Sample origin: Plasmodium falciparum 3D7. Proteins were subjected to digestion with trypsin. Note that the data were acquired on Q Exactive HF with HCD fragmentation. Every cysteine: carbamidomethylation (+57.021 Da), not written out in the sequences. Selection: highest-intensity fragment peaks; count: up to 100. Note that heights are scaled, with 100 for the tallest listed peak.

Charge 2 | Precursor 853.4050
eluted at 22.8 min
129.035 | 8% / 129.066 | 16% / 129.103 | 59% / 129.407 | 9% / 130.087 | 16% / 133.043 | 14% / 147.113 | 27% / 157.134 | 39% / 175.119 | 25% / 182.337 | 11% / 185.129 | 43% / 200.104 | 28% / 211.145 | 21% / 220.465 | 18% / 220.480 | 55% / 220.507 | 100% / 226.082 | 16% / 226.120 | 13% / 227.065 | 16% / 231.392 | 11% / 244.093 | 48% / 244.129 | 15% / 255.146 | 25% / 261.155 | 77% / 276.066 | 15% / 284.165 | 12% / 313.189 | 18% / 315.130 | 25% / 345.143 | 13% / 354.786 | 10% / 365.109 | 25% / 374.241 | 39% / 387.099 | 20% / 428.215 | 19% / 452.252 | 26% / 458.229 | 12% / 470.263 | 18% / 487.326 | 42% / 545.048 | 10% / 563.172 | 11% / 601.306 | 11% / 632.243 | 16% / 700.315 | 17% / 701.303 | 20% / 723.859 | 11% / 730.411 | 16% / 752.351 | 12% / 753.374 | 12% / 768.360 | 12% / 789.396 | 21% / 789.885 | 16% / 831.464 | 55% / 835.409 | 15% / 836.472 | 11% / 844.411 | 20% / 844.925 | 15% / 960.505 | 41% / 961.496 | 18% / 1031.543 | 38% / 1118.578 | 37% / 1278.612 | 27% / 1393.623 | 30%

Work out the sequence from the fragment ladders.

Precursor (2+) at m/z 853.4050: neutral mass 1704.795 Da.

Reading from the C-terminal end, the y series starts at water plus a proton (19.018):
y1 147.113: +128.095 = K
y2 261.155: +114.042 = N
y3 374.241: +113.086 = L/I
y4 487.326: +113.085 = L/I
y6 730.411: +243.085 = a gap that fits D + Q, or E + N, or G + W (order open)
y7 831.464: +101.053 = T
y8 960.505: +129.041 = E
y9 1031.543: +71.038 = A
y10 1118.578: +87.035 = S
y11 1278.612: +160.034 = C(+57.02)
y12 1393.623: +115.011 = D
Last y ion to MH+: 312.18 = an unassigned stretch

Take a proton (1.007) as the start and read the b series from the N-terminus:
b2 185.129: +184.122 = a gap that fits A + L/I (order open)
b3 313.189: +128.060 = Q
b4 428.215: +115.026 = D

So far the sequence reads [184.122 Da]QDCSAET[243.085 Da]LLNK, with masses in place of the unread parts. I and L are not distinguished.

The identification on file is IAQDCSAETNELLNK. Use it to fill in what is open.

IA accounts for the 184.122 gap (calc. 184.121).
NE accounts for the 243.085 gap (calc. 243.086).
Its calculated mass is 1704.799 Da, and the precursor gives 1704.795.

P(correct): 0.99
Ion assignments: 129.103 y1-18, 130.087 y1-17, 133.043 Imm-C(cam), 147.113 y1, 157.134 a2, 185.129 b2, 200.104 internal-AQ, 244.093 internal-QD, 244.129 y2-17, 261.155 y2, 276.066 internal-DC, 313.189 b3, 315.130 internal-AQD, 345.143 internal-ETN, 374.241 y3, 428.215 b4, 458.229 internal-TNEL, 470.263 internal-NELL, 487.326 y4, 730.411 y6, 752.351 y13-18^2, 831.464 y7, 844.411 p-18^2, 960.505 y8, 1031.543 y9, 1118.578 y10, 1278.612 y11, 1393.623 y12